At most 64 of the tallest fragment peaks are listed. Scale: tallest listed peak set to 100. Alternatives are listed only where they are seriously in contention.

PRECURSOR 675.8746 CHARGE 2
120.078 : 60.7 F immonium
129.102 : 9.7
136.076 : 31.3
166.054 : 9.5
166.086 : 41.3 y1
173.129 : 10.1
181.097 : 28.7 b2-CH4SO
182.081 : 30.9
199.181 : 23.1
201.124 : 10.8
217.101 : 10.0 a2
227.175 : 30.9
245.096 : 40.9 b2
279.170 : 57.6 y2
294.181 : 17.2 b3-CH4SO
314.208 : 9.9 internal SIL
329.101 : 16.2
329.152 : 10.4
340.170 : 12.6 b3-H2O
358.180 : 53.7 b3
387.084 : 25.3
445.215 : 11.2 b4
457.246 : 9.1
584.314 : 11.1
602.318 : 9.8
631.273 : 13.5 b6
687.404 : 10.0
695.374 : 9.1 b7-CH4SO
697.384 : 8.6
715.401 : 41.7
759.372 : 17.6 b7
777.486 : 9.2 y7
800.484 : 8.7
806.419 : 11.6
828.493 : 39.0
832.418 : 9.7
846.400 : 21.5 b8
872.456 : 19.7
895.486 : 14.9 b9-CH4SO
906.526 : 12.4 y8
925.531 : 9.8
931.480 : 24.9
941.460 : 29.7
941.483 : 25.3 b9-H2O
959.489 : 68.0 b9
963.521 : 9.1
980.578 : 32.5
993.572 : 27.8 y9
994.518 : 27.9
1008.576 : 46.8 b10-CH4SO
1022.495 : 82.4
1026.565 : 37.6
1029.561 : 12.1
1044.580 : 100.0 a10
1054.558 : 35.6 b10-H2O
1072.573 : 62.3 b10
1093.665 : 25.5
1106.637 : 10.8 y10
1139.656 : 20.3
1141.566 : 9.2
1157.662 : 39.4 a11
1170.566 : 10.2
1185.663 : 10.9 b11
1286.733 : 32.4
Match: M(+15.99)PLSEGKSILLF - 99%
Modified residues: oxidation on M1; Chemical formula: C62H103N13O18S; Monoisotopic mass: 1349.7265 Da; Matched intensity: 54%; Backbone bonds with an ion: 10 of 11; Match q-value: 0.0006; Source protein: Bcl-2-like protein 13 (BCL2L13, Q9BXK5); Neutral mass: 1349.735 Da; Order not shown by the fragments: M1-P2

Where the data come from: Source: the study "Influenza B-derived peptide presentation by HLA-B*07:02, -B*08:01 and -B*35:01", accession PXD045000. Species sampled: Homo sapiens. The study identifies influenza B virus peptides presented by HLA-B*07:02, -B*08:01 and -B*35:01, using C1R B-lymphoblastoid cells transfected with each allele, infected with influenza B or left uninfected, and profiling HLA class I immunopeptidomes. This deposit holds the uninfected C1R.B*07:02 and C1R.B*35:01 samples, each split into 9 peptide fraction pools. Recorded for this sample: strain: C1R.B*35:01; material: B-lymphoblastoid cells; genotype: transfected with HLA-B*35:01; treatment: uninfected; extract: HLA class I peptides immunopurified with W6/32 antibody; fraction: pool 3. The peptides under study were measured in the absence of a protease digestion step. Instrument = Q Exactive.